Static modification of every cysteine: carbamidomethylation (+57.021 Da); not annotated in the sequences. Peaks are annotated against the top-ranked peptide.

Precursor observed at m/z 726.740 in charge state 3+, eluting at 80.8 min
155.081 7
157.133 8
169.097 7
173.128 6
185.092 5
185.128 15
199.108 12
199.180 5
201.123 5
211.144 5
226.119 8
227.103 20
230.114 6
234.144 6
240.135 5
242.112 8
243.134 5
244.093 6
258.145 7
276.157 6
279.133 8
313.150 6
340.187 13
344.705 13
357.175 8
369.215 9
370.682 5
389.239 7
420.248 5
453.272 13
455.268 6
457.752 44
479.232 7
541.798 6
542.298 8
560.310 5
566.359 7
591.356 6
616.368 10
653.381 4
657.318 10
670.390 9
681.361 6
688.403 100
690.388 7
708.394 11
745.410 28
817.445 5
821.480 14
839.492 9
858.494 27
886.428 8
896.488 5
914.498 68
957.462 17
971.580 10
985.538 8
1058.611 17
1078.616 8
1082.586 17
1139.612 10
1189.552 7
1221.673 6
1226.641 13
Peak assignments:
155.081: int GP
157.133: a2
169.097: int PA
173.128: int LS-CO
185.128: b2
199.108: int TP
201.123: int LS
211.144: int PL
226.119: int GPA
227.103: int PE
234.144: y2
240.135: int LSG-H2O
242.112: int SGP
243.134: int LE
258.145: int LSG
313.150: int SGPA
340.187: int PLE
344.705: y6++
369.215: b4-H2O
453.272: int PLEL
455.268: int PPFL
457.752: y8++
541.798: y10++
542.298: int PPFLS
566.359: int PLELL
591.356: y5
670.390: y6-H2O
681.361: int PEPPFL
688.403: y6
708.394: b7-H2O
817.445: y7
821.480: b8-H2O
839.492: b8
914.498: y8
985.538: y9
1078.616: b11-H2O
1082.586: y10
1139.612: y11
1226.641: y12
Sequences that fit:
1) IATTPLELLSGPAPEPPFLSK (prob. 99%)
Modified residues: none; Elemental formula: C102H164N22O30; Calculated mass: 2177.1984 Da; Bond coverage: 11 of 20; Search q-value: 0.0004; Species: Psylliodes chrysocephalus; Measured neutral mass: 2177.198 Da; Order not fixed by the main ion series: I1-A2, T3-L8, P17-L19, S20-K21

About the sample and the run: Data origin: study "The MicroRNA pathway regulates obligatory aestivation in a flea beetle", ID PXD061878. Derived from Psylliodes chrysocephalus. Recorded for this sample: material: whole body, adult females (pool of 4). Proteins were subjected to digestion with trypsin. Spectra were acquired by HCD fragmentation; the instrument was Q Exactive.